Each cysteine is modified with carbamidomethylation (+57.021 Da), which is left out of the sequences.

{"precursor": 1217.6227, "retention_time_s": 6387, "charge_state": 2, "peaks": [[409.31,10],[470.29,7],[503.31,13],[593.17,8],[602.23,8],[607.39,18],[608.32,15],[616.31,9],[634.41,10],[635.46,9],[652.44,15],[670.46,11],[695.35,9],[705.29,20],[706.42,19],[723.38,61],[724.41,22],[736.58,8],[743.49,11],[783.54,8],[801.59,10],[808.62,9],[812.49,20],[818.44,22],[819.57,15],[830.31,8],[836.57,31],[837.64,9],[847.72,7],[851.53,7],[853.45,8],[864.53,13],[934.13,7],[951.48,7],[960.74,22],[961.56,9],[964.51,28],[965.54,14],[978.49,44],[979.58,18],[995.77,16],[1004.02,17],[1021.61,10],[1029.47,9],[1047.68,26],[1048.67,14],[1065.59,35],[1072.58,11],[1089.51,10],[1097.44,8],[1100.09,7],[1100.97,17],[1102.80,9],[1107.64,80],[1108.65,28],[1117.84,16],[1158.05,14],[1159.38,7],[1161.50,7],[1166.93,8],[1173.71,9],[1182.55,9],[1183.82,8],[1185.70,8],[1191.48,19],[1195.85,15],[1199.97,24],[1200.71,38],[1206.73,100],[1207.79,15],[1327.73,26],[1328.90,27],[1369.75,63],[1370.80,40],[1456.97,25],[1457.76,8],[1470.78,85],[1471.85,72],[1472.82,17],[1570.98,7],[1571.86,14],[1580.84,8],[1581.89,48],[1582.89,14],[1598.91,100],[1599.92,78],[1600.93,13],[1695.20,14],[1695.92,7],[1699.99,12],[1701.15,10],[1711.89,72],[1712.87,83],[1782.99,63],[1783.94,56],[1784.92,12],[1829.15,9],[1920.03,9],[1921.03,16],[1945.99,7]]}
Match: LSNISHAIQTYVENEQFSVVR (0.99)
Precursor mass error: +0.8 ppm | Explained intensity: 66% | Cleavages seen: 14 of 20 | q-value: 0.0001 | Protein's organism: Bacillus subtilis | Measured neutral mass: 2433.231 Da | Residues the ladder does not order: L1-S2, N3-I4, F17-R21
Interpreted peaks:
y5	607.39
y7	864.53
y8	978.49
y9	1107.64
y10	1206.73
y11	1369.75
y12	1470.78
y13	1598.91
y14	1711.89
y15	1782.99
y16	1920.03
y16++	960.74
y17++	1004.02
y19++	1117.84
b6	652.44
b7	723.38
b8	836.57
b9	964.51
b10	1065.59
b12	1327.73
b14	1570.98
b15	1699.99
y13-H2O	1580.84
y16-H2O++	951.48
b6-H2O	634.41
b8-H2O	818.44
b10-H2O	1047.68
a7	695.35
a8	808.62
b7 iso1	724.41
b8 iso1	837.64
b9 iso1	965.54
y8 iso1	979.58
b10-H2O iso1	1048.67
y9 iso1	1108.65
y10 iso1	1207.79
y11 iso1	1370.80
y12 iso1	1471.85
y13 iso1	1599.92
b15 iso1	1701.15
y14 iso1	1712.87
y15 iso1	1783.94

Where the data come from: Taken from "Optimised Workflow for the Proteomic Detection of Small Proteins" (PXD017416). The sample was obtained from Bacillus subtilis subsp. subtilis str. 168. Sample details: strain: 168 trp+; material: cells; extract: trypsin digest; method: LTQ Orbitrap Elite, CID. Digestion: trypsin. The data were collected using CID fragmentation. Low-resolution MS/MS; allow 0.5 m/z on fragment masses.